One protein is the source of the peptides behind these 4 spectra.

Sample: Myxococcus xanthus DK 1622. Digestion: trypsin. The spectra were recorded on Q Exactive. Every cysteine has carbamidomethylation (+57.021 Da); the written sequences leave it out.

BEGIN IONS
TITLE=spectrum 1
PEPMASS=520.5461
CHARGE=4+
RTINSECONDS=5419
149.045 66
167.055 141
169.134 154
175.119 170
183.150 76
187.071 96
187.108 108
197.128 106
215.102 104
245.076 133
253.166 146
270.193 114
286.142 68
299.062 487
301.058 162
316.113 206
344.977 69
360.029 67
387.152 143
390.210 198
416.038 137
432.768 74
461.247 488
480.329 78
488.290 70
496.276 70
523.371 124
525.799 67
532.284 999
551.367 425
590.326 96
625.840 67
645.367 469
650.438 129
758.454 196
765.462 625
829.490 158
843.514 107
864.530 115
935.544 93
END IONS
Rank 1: IRPLAVDVADEAALIAASQR, probability 99%
Peaks accounted for: {"175.12": "y1", "187.07": "internal AD", "187.11": "internal VD-CO", "215.10": "internal VD", "245.08": "internal DE", "253.17": "b2-NH3", "270.19": "b2", "286.14": "internal AVD", "316.11": "internal ADE", "387.15": "internal ADEA", "390.21": "y3", "432.77": "b8++", "461.25": "y4", "480.33": "b4", "496.28": "internal PLAVD", "523.37": "a5", "525.80": "b10++", "532.28": "y5", "551.37": "b5", "590.33": "b11++", "625.84": "b12++", "645.37": "y6", "650.44": "b6", "758.45": "y7", "765.46": "b7", "829.49": "y8", "864.53": "b8"}

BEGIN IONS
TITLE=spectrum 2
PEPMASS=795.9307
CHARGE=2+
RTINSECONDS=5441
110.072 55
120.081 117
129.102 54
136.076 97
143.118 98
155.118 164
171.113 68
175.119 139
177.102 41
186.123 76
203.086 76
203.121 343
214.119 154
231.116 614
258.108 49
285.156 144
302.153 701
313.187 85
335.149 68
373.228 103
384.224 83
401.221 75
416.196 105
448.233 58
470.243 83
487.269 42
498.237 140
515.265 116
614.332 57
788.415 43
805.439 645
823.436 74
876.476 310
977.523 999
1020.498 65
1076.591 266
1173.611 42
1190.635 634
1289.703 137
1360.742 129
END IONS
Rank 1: VMAVNVTAPFLLCR, probability 99%
Peaks accounted for: {"120.08": "imm(F)", "143.12": "internal AV-CO", "171.11": "internal AV", "175.12": "y1", "186.12": "internal VN-CO", "203.09": "internal MA", "203.12": "a2", "214.12": "internal VN", "231.12": "b2", "285.16": "internal AVN", "302.15": "b3", "313.19": "internal VNV", "335.15": "y2", "373.23": "a4", "384.22": "internal AVNV", "401.22": "b4", "416.20": "internal MAVN", "448.23": "y3", "487.27": "a5", "498.24": "b5-NH3", "515.27": "b5", "614.33": "b6", "788.42": "y6-NH3", "805.44": "y6", "876.48": "y7", "977.52": "y8", "1076.59": "y9", "1173.61": "y10-NH3", "1190.64": "y10", "1289.70": "y11", "1360.74": "y12"}

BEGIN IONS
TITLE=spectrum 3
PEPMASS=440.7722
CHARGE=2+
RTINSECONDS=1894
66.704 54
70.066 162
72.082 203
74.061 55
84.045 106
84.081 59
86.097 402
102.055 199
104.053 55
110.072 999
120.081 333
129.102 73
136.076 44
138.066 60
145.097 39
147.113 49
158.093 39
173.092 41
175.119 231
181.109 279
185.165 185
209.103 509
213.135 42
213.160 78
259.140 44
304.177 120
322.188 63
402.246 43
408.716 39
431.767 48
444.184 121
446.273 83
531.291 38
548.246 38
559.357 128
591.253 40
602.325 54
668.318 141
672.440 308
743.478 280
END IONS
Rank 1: HALLGLTR, probability 99%
Peaks accounted for: {"74.06": "imm(T)", "86.10": "imm(L/I)", "110.07": "imm(H)", "158.09": "y1-NH3", "175.12": "y1", "181.11": "a2", "209.10": "b2", "259.14": "y2-NH3", "304.18": "b3-H2O", "322.19": "b3", "431.77": "parent-H2O++", "446.27": "y4", "559.36": "y5", "672.44": "y6", "743.48": "y7"}

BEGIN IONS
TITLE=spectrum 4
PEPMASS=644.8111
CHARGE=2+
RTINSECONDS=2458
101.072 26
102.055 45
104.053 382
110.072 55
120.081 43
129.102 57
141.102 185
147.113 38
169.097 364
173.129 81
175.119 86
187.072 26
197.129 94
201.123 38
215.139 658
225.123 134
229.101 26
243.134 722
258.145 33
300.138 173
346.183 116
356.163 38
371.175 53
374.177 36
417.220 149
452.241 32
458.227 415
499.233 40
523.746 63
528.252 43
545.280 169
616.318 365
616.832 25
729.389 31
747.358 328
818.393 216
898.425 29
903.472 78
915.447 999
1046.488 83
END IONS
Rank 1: ELMPAMAQAGGGR, probability 99%
Peaks accounted for: {"101.07": "imm(Q)", "102.06": "a1", "104.05": "imm(M)", "141.10": "internal PA-CO", "169.10": "internal PA", "175.12": "y1", "215.14": "a2", "225.12": "b2-H2O", "229.10": "internal MP", "243.13": "b2", "300.14": "internal MPA", "346.18": "y4", "356.16": "b3-H2O", "371.18": "internal PAMA", "374.18": "b3", "417.22": "y5", "458.23": "y10++", "499.23": "internal PAMAQ", "523.75": "y11++", "528.25": "y6-NH3", "545.28": "y6", "616.32": "y7", "747.36": "y8", "818.39": "y9", "898.43": "y10-NH3", "915.45": "y10", "1046.49": "y11"}

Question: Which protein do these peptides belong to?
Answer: NAD-dependent epimerase/dehydratase family protein (MXAN_1416, Q1DCF0).

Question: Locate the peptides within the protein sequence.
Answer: IRPLAVDVADEAALIAASQR (53-72), VMAVNVTAPFLLCR (105-118), ELMPAMAQAGGGR (119-131), HALLGLTR (155-162).

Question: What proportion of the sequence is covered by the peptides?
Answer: The covered part amounts to 55 of 253 residues (22%).